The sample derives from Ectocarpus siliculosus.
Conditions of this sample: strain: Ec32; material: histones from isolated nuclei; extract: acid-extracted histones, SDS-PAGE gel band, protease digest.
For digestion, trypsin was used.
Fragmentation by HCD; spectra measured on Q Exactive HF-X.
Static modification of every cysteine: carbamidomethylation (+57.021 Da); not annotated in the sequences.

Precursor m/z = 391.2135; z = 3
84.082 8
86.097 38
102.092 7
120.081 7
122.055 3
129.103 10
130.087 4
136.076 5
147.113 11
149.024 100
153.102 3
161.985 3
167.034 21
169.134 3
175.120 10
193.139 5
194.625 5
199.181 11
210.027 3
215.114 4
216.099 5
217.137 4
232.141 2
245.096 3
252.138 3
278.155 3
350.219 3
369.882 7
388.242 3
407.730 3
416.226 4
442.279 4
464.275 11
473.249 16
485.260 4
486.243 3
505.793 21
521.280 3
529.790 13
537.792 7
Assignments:
* 86.097 = imm(L/I)
* 175.120 = y1+
* 215.114 = y2-NH3+
* 232.141 = y2+
* 245.096 = b2+
* 350.219 = y6++
* 369.882 = precursor-CH4SO+++
* 407.730 = y7++
* 442.279 = y4+
* 464.275 = y8++
* 505.793 = y9-CH4SO++
* 537.792 = y9++
First choice: PM[+15.9949]IDRTPLGR
Conf.: 99%
PTMs: oxidation on M2
Formula: C49H86N16O15S
Theoretical neutral mass: 1170.6179 Da
Mass error: +0.6 ppm
Matched intensity: 29%
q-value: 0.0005
Cleavage: one end was not made by the enzyme
Residues whose order the peaks leave open: R5-T6, P7-L8